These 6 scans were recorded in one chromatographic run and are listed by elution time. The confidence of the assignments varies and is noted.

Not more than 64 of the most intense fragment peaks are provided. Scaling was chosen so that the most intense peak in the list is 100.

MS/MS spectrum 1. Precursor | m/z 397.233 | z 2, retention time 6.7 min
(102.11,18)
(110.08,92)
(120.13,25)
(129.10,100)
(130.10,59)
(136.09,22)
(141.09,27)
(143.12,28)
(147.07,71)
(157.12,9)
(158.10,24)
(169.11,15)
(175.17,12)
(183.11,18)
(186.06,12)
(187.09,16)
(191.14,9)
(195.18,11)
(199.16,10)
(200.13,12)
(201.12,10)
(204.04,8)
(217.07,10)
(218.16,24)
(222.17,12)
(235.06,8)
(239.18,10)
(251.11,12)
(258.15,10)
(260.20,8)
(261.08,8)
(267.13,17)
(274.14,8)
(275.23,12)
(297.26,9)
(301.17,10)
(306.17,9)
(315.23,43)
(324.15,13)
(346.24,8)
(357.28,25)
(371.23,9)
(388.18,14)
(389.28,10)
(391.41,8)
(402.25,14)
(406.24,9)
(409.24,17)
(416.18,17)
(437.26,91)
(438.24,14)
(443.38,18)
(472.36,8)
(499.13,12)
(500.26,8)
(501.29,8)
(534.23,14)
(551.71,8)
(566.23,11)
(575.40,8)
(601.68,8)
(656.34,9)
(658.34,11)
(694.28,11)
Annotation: y1-18 at 129.10, y1 at 147.07, a2 at 239.18, y2 at 260.20, b2 at 267.13, b3-18 at 306.17, b3 at 324.15, y3 at 357.28, precursor-18^2+ at 388.18, b4 at 437.26, b4 isotope at 438.24, b5 at 534.23, y6 at 656.34
Candidate peptides:
* HEGIPIK: 0.99
Modified residues: none; Taxon: Nitrosopumilus maritimus; Residues whose order the peaks leave open: none

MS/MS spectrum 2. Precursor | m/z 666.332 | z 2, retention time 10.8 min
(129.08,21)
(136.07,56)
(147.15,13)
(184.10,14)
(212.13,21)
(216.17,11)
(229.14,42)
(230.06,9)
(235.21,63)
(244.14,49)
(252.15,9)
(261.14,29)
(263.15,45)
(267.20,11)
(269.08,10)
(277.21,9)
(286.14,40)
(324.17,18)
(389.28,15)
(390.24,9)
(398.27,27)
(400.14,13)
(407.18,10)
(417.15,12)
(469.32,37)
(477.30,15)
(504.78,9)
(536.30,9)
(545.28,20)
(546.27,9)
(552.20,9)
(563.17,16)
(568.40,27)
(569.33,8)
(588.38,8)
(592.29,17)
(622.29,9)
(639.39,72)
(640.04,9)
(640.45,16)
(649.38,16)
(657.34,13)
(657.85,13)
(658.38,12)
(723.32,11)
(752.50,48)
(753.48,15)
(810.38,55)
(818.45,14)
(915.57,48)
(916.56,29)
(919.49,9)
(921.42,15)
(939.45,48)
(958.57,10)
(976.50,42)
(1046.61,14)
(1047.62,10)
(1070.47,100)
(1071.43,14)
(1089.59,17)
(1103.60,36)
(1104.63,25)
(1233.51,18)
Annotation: y1-18 at 129.08, imm(Y) at 136.07, y1 at 147.15, b2-17 at 212.13, b2 at 229.14, y2-17 at 244.14, y2 at 261.14, b3-17 at 269.08, b3 at 286.14, a4 at 389.28, y3 at 398.27, b4-17 at 400.14, b4 at 417.15, y4 at 469.32, b10^2+ at 536.30, a5 or y10^2+ at 552.20, b5-17 at 563.17, y5 at 568.40, y5 isotope at 569.33, y6 at 639.39, precursor-18^2+ at 657.34, y7 at 752.50, y7 isotope at 753.48, y8 at 915.57, y8 isotope at 916.56, y9 at 1046.61, y9 isotope at 1047.62, y10 at 1103.60, y10 isotope at 1104.63
Candidate peptides:
* NNGMYIAVAHNK: 0.99
Modified residues: none; Taxon: Nitrosopumilus maritimus; Residues whose order the peaks leave open: none

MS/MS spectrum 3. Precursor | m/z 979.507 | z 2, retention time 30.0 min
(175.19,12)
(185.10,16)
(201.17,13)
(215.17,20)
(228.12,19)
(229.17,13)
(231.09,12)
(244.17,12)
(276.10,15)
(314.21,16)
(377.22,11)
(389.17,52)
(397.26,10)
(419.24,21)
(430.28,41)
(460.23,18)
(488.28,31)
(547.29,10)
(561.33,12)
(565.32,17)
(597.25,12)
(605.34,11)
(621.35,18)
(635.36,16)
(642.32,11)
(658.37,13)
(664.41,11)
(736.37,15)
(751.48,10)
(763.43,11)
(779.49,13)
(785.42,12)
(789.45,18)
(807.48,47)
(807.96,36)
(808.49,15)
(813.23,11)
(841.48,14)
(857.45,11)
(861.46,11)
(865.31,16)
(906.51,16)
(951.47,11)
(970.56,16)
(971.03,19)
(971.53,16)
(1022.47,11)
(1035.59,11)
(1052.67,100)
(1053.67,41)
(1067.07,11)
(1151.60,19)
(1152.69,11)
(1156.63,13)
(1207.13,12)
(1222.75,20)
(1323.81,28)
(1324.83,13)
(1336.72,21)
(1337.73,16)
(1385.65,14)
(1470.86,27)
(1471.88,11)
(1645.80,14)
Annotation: b2 at 276.10, b3 at 389.17, a4 at 460.23, b4 or y4 at 488.28, b5 at 635.36, b6 at 736.37, a7 at 779.49, y15^2+ at 785.42, b7-18 at 789.45, b7 at 807.48, b8 at 906.51, precursor-18^2+ at 970.56, y10-17 at 1035.59, y10 at 1052.67, y10 isotope at 1053.67, y11 at 1151.60, y11 isotope at 1152.69, y12 at 1222.75, y13 at 1323.81, y13 isotope at 1324.83, y14 at 1470.86, y14 isotope at 1471.88
Candidate peptides:
* C(cam)DLVFTAVPHGTATEIVK: 0.90
Modified residues: carbamidomethylation on C1; Taxon: Nitrosopumilus maritimus; Residues whose order the peaks leave open: C1-D2, P9-K18

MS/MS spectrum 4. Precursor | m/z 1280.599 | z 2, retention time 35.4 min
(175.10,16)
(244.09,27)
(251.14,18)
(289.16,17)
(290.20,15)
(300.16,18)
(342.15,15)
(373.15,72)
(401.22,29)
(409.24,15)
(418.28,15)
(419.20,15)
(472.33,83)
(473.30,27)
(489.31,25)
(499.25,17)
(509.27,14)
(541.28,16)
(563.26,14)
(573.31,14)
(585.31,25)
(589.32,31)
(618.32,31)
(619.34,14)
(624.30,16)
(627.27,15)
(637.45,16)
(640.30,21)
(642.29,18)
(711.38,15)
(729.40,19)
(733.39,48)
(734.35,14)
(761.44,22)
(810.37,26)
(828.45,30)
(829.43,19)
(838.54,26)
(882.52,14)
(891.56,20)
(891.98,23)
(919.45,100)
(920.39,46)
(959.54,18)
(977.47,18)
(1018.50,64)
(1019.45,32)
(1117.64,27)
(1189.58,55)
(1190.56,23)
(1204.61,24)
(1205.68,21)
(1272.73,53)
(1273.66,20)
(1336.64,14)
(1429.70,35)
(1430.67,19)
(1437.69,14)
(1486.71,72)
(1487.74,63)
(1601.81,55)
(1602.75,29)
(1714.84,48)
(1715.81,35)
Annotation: y1 at 175.10, b2 at 244.09, y2 at 289.16, b3 at 373.15, y3-17 at 401.22, y3 at 418.28, b4 at 472.33, b4 isotope at 473.30, y4 at 489.31, b5 at 573.31, y5 at 618.32, y5 isotope at 619.34, b6-18 at 642.29, b7-18 at 729.40, y6 at 733.39, y6 isotope at 734.35, b8-18 at 828.45, y7 at 919.45, y7 isotope at 920.39, b9 at 959.54, y8 at 1018.50, y8 isotope at 1019.45, y9 at 1117.64, y10 at 1204.61, y10 isotope at 1205.68, y12 at 1429.70, y12 isotope at 1430.67, y13 at 1486.71, y13 isotope at 1487.74, y14 at 1601.81, y14 isotope at 1602.75, y15 at 1714.84, y15 isotope at 1715.81
Candidate peptides:
* DQEVTSSVIDGPQSVVWDEAENR: 0.99
Modified residues: none; Taxon: Nitrosopumilus maritimus; Residues whose order the peaks leave open: D1-Q2, S6-V8, P12-Q13

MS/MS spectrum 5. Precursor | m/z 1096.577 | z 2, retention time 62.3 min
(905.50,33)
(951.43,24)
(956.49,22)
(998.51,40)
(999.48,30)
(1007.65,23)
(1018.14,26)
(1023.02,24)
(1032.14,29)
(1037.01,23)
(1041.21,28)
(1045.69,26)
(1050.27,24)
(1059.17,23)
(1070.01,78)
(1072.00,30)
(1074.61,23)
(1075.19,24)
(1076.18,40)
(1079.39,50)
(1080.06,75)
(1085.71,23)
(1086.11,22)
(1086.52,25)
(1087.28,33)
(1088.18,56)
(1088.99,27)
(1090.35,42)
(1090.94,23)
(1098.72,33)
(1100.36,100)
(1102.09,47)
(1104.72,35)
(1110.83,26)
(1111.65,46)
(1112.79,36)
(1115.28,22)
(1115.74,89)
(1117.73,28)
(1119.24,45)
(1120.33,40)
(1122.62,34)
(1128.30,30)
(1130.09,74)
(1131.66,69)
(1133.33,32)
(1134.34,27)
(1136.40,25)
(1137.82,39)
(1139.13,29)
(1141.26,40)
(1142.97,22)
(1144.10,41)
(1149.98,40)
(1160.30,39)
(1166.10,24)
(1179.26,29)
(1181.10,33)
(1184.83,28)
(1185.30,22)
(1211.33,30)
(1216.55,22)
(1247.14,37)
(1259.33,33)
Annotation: none
Candidate peptides:
* NDYQEIVSEITSVGGNLLLK: 0.60

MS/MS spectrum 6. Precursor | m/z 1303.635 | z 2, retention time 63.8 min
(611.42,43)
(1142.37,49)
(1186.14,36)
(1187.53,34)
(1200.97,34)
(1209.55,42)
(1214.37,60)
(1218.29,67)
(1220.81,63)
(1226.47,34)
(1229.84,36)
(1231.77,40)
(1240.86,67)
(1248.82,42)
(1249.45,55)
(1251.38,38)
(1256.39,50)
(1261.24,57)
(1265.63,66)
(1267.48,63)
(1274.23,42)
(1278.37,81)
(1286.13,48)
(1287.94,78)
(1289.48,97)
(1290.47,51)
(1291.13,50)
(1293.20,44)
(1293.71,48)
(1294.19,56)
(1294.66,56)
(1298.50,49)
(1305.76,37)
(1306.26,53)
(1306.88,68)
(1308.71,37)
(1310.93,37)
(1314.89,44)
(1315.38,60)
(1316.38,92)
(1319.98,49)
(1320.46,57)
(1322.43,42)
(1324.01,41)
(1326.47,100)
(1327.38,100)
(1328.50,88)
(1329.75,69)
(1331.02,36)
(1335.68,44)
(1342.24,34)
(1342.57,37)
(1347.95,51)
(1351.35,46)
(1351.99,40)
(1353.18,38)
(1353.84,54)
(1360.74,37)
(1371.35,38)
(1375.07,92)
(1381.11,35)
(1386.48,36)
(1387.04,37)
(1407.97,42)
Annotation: precursor-18^2+ at 1294.66
Candidate peptides:
* ITGIVVDDEPDIVDVFSEMLEDR: 0.60

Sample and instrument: The sample material stems from Nitrosopumilus maritimus SCM1. Sample details: strain: SCM1; material: whole cells; medium: trace metal clean medium with 1 mM ammonia. The protease here was trypsin. Data acquired on Orbitrap Fusion. Fragments were measured at unit resolution, so match them within 0.5 m/z.